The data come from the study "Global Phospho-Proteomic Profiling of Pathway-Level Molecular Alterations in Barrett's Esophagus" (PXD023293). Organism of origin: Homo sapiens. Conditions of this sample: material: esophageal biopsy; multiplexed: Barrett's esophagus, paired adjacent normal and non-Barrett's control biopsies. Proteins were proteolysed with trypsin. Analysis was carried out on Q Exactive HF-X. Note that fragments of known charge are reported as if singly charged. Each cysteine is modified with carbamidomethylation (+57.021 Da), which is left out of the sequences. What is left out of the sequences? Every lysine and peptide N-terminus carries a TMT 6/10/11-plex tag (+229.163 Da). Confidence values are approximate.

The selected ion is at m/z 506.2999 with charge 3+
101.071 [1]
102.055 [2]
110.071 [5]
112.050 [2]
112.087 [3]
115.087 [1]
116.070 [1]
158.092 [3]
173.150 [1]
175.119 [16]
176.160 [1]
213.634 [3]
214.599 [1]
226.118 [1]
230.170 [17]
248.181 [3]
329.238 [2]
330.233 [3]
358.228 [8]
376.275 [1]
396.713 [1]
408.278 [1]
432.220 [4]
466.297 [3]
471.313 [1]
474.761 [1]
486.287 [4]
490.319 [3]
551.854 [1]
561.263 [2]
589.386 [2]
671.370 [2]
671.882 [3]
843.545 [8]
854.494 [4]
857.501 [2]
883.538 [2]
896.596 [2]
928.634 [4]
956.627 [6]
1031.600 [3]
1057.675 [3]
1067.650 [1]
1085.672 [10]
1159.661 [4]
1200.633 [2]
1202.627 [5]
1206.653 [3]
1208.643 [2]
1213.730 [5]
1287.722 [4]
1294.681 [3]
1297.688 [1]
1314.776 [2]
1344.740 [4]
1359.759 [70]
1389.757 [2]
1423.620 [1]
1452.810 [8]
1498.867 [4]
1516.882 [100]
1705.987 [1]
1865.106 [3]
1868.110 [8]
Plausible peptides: {"QQKIEQER": 0.99}
Formula: C59[13C]8H115N17[15N]2O20
Calculated mass: 1515.8775 Da
Order taken from the database: none
Explained peaks: y_1 (175.119), y_3 (432.220), y_4 (561.263), y_6 (1031.600), y_7 (1159.661), b_1 (358.228), b_2 (486.287), b_3 (843.545), b_4 (956.627), b_5 (1085.672), b_6 (1213.730), y_1-NH3 (158.092), a_1 (330.233), a_4 (928.634), a_5 (1057.675), prec (1516.882), imm Q (101.071), imm E (102.055), imm R-NH3 (112.087), cleaved tag (230.170)